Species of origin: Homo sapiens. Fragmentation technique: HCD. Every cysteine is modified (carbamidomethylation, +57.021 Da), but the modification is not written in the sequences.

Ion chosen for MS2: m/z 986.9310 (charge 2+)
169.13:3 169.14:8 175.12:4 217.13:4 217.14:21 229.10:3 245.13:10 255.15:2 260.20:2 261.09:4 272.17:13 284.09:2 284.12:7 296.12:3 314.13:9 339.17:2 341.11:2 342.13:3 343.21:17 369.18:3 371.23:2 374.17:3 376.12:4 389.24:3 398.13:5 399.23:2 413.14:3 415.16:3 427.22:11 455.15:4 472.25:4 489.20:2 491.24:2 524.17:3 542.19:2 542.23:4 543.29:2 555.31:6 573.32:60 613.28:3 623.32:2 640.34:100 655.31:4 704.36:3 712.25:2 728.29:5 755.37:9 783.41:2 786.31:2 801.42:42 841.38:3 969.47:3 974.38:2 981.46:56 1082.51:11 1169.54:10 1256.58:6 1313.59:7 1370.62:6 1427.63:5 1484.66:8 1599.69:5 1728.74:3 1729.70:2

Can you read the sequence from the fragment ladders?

Precursor m/z 986.9310, charge 2+, neutral mass 1971.847 Da.

We read the y series from the C-terminus, starting from water plus a proton (19.018):
y1 175.12: +156.10 = R
y2 272.17: +97.05 = P
y3 343.21: +71.04 = A
y4 472.25: +129.04 = E
y5 543.29: +71.04 = A
y6 640.34: +97.05 = P
y7 755.37: +115.03 = D
y9 981.46: +226.09 = a gap, perhaps E + P
y10 1082.51: +101.05 = T
y11 1169.54: +87.03 = S
y12 1256.58: +87.04 = S
y13 1313.59: +57.01 = G
y14 1370.62: +57.03 = G
y15 1427.63: +57.01 = G
y16 1484.66: +57.03 = G
y17 1599.69: +115.03 = D
y18 1728.74: +129.05 = E
Last y ion to MH+: 244.11 = a gap, perhaps F + P, or L/I + M

b series, N-terminal residue first, counted from a proton (1.007):
b2 245.13: +244.12 = a gap, perhaps F + P, or L/I + M
b3 374.17: +129.04 = E
b4 489.20: +115.03 = D

Reading, N- to C-terminus: {244.12}EDGGGGSST{226.09}DPAEAPR (unresolved stretches are given as masses).

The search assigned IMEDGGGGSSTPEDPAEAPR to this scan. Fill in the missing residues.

IM accounts for the 244.12 gap (calc. 244.125).
PE accounts for the 226.09 gap (calc. 226.095).
Calculated mass 1971.848 Da; observed 1971.847 Da.

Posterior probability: 99%
Fragment annotation: y1 (175.12); a2 (217.14); b2 (245.13); y2-NH3 (255.15); y2 (272.17); internal DPA (284.12); internal PED (342.13); y3 (343.21); internal PAEA (369.18); b3 (374.17); internal MED (376.12); y4 (472.25); b4 (489.20); y5 (543.29); y6-NH3 (623.32); y6 (640.34); y7 (755.37); b9-H2O (786.31); b11-H2O (974.38); y9 (981.46); y10 (1082.51); y11 (1169.54); y12 (1256.58); y13 (1313.59); y14 (1370.62); y15 (1427.63); y16 (1484.66); y17 (1599.69); y18 (1728.74)